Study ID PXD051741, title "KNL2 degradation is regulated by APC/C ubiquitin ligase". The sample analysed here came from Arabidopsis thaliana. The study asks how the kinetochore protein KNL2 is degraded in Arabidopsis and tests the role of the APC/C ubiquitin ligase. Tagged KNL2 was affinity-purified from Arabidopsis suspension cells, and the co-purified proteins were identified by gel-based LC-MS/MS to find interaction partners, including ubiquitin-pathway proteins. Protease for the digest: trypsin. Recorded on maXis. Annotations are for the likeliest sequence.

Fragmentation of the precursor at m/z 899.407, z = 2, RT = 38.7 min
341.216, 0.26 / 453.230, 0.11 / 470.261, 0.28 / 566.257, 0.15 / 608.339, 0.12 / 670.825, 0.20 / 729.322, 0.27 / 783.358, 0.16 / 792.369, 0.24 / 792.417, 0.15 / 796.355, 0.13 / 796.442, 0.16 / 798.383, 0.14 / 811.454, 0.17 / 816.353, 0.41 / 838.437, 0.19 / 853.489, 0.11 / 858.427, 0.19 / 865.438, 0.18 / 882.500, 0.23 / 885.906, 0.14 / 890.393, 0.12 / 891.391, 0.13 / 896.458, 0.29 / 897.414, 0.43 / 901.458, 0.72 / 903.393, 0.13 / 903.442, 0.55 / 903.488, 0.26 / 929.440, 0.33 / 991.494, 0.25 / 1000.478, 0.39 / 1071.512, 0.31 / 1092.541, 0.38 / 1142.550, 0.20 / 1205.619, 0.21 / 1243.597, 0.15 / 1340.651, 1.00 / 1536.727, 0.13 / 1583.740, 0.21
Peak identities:
- 890.393: p-H2O++
- 991.494: y9
- 1092.541: y10
- 1205.619: y11
- 1536.727: y14
Best hit: NM[+15.9949]DSELTGQNAEAVFR - probable
Explained intensity: 11%; Bonds covered: 4 of 15; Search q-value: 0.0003; Residues whose order the peaks leave open: N1-M2, D3-E5, G8-R16